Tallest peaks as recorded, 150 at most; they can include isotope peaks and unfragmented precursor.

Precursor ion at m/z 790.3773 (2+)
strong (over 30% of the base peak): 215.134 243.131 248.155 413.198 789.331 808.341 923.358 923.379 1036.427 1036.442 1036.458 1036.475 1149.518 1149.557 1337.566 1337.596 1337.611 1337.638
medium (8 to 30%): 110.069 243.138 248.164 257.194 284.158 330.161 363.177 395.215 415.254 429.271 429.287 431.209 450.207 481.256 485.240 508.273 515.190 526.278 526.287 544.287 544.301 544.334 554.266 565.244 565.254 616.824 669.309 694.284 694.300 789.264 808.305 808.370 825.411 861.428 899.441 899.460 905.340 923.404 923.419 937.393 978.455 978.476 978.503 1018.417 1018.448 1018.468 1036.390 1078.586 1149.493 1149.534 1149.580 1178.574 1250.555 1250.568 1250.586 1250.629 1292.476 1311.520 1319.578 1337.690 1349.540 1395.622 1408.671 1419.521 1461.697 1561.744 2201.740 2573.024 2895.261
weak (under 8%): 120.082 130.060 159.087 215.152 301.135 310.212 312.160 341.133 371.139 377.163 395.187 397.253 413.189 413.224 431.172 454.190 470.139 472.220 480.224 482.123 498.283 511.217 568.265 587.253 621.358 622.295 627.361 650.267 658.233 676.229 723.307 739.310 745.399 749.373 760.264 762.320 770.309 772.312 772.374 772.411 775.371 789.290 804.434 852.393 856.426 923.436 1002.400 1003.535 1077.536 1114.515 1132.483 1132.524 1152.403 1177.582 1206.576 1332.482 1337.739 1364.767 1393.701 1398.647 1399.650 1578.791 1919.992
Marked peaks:
923.36	y8
1036.44	y9
808.34	y7
215.13	a2
413.20	b4-H2O
1337.61	y12
243.13	b2
450.21	y4
1250.57	y11
431.21	b4
694.28	y6
544.30	b5
1149.53	y10
526.29	b5-H2O
565.24	y5
905.34	y8-H2O
330.16	b3
1018.42	y9-H2O
248.16	y2
363.18	y3
669.31	y12(2+)
1319.58	y12-H2O
415.25	int STIL
1132.48	y10-NH3
312.16	b3-H2O
772.41	b7
Best match: LESTILDNEDSDTK (prob. 99%)
Elemental formula: C64H106N16O30
Precursor error: +8.8 ppm
Bond coverage: 11 of 13
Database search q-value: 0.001
From protein: Excitatory amino acid transporter 3 (SLC1A1, P43005)

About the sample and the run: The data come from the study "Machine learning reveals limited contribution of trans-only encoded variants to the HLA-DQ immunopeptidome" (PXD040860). The analysed material came from Homo sapiens. Sample details: run type: fraction series; strain: IHW09060; material: HLA-homozygous B lymphoblastoid cells; medium: RPMI with 15% fetal bovine serum and sodium pyruvate; extract: HLA-DQ-bound peptides (SPVL3 antibody affinity eluate); fraction: RP-HPLC fraction 18. Undigested sample; no protease applied. Acquisition was done on TripleTOF 5600.